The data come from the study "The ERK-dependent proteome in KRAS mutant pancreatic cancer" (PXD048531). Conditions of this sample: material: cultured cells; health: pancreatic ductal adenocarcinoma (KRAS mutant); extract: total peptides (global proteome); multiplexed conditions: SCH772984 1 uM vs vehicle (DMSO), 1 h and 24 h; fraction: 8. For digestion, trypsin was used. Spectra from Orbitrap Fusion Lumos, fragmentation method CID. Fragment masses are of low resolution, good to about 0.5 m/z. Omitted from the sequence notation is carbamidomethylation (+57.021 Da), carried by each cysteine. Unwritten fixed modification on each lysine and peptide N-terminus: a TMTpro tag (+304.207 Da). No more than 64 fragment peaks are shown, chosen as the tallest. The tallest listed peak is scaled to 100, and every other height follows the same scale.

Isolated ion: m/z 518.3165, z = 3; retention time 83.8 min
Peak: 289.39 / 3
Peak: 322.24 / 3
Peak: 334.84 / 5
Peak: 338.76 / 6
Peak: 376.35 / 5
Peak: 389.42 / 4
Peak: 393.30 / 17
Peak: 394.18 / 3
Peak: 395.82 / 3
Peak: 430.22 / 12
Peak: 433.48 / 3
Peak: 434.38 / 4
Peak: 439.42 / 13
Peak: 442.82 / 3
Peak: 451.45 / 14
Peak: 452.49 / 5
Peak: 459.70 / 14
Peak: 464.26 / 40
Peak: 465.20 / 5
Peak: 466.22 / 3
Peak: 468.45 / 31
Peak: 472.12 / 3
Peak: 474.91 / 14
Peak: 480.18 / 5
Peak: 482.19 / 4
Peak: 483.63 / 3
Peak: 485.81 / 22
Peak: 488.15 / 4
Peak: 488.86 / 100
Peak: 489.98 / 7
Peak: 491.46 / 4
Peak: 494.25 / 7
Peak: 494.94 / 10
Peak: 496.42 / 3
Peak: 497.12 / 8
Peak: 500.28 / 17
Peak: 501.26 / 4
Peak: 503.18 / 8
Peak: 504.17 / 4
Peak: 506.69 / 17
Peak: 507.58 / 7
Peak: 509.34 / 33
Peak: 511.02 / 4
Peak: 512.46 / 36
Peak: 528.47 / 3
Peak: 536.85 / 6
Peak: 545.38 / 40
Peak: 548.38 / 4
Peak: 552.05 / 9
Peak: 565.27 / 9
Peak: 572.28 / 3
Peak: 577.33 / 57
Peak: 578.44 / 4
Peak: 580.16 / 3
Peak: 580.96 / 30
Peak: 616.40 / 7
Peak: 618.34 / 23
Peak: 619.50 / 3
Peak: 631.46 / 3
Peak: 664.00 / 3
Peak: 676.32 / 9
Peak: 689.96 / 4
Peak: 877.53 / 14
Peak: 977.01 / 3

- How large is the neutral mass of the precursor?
  Applying (m/z − 1.00728) × 3 yields 1551.928 Da.

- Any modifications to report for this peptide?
  No, none.

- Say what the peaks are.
  - y1, 451.45
- y5, 877.53
- y5²⁺, 439.42
- y6²⁺, 503.18
- b2, 548.38
- b3, 676.32
- b5²⁺, 459.70
- b7²⁺, 552.05
- y3-NH3, 618.34
- y5-H2O²⁺, 430.22
- precursor-H2O³⁺, 512.46
- y1+i, 452.49
- y3-NH3+i, 619.50

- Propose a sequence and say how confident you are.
  WGQLEALK (0.95)

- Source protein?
  Spectrin beta chain, non-erythrocytic 5 (SPTBN5, Q9NRC6), residues 982 to 989.

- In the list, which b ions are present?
  b2, b3, b5 and b7.

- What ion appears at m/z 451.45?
  Ion y1 is the peak at m/z 451.45: the last residue (K), charge 1+.